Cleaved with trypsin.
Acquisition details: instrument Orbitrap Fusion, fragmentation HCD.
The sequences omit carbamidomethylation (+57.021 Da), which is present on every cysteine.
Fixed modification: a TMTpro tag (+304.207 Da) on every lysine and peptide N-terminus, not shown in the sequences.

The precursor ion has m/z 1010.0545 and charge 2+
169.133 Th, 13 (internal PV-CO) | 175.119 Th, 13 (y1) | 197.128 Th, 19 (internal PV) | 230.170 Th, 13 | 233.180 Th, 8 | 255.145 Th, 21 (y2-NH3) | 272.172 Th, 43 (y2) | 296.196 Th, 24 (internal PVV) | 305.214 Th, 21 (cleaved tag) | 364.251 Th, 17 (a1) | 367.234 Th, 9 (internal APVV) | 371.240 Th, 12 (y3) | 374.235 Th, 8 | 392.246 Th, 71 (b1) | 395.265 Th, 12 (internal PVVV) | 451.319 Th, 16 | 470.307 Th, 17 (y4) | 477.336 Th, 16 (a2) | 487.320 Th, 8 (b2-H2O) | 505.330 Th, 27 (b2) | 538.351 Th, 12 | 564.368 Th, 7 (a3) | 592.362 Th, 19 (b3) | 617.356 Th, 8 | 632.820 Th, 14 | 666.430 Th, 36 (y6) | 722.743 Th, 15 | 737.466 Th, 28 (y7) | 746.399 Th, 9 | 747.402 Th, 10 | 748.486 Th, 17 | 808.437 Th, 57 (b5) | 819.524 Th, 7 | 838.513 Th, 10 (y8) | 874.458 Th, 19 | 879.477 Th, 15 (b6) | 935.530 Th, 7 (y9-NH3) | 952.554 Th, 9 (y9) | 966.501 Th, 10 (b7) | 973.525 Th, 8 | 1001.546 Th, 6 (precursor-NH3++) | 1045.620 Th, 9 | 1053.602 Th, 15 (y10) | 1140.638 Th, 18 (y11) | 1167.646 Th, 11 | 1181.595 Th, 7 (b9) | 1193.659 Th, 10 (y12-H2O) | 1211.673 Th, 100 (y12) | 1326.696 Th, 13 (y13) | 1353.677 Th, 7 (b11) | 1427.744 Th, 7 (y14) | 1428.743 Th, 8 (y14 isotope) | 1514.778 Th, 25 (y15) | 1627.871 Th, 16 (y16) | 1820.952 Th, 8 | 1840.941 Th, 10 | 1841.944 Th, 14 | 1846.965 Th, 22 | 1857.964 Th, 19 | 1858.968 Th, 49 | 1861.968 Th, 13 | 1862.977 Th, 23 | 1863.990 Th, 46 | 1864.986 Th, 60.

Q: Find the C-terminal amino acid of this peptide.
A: Arginine (R).

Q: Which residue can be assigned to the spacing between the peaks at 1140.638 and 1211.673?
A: That is a gap of 71.035, so it matches alanine (A) (residue mass 71.037).

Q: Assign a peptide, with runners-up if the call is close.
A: SLSTDASTNTAPVVVPR (99%)

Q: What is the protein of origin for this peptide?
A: La ribonucleoprotein 4B (Larp4b, A0A8I6AUI4), residues 1540 to 1556.

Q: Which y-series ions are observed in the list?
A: y1, y2, y3, y4, y6, y7, y8, y9, y10, y11, y12, y13, y14, y15 and y16.